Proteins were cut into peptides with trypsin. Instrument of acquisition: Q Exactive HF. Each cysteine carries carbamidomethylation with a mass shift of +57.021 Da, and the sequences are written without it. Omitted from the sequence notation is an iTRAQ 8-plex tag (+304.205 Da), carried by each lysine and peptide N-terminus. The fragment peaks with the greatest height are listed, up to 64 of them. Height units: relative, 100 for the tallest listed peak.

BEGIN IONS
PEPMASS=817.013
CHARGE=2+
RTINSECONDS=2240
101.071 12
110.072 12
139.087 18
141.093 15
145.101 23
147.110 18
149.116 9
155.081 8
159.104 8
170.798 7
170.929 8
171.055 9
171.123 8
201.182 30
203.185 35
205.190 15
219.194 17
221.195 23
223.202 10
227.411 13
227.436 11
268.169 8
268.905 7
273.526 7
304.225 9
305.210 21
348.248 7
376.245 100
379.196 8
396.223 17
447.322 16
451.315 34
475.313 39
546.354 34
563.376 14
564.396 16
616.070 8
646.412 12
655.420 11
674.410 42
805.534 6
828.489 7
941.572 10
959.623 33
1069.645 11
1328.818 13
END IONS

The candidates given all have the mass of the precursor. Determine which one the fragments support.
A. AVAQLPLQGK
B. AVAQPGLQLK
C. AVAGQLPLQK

Option B. A count of matched b and y ions gives 6 for A, 11 for B and 5 for C.

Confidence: secure, 99%
Fragment ions: 451.315 [y1+ +K], 564.396 [y2+ +L], 805.534 [y4+ +LQ], 959.623 [y6+ +PG], 376.245 [b1+ +A], 475.313 [b2+ +V], 546.354 [b3+ +A], 674.410 [b4+ +Q], 828.489 [b6+ +PG], 941.572 [b7+ +L], 1069.645 [b8+ +Q], 348.248 [a1+], 447.322 [a2+], 646.412 [a4+], 155.081 [int. PG], 396.223 [int. VAQP], 101.071 [Imm-Q], 305.210 [whole tag]